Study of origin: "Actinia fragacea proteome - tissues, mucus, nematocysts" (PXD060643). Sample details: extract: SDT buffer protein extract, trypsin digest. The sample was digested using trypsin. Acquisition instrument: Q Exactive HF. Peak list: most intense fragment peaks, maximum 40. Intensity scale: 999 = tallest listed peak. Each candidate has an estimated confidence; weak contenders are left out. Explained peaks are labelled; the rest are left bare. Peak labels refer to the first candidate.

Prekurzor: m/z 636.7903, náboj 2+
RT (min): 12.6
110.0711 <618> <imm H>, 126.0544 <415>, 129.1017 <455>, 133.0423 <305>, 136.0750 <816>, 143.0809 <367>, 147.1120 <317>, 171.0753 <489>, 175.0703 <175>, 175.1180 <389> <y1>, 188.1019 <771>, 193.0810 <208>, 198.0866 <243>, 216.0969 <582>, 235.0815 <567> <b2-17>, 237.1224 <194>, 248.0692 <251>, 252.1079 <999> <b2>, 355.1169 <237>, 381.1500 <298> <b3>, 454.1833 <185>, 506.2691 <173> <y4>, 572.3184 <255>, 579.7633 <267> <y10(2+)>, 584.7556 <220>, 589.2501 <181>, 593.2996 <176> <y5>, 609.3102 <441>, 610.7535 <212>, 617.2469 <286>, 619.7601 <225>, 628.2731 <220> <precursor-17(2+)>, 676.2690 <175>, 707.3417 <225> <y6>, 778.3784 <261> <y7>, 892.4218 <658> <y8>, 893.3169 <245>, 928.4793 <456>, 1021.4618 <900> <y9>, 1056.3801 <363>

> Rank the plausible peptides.
1) NHENANSPFSR (99%)

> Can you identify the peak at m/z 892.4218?
The annotation at m/z 892.4218 is y8, which stands for the last 8 residues (NANSPFSR), charge 1+.

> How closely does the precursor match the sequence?
m/z calculated: 636.7894. Resulting error: +1.4 ppm.

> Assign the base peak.
The peak at m/z 252.1079 belongs to b2, i.e. the first 2 residues (NH), charge 1+.

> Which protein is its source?
Chitinase-3-like protein 1 (LOC116288313, A0A6P8H3L0, Actinia tenebrosa), residues 98 to 108.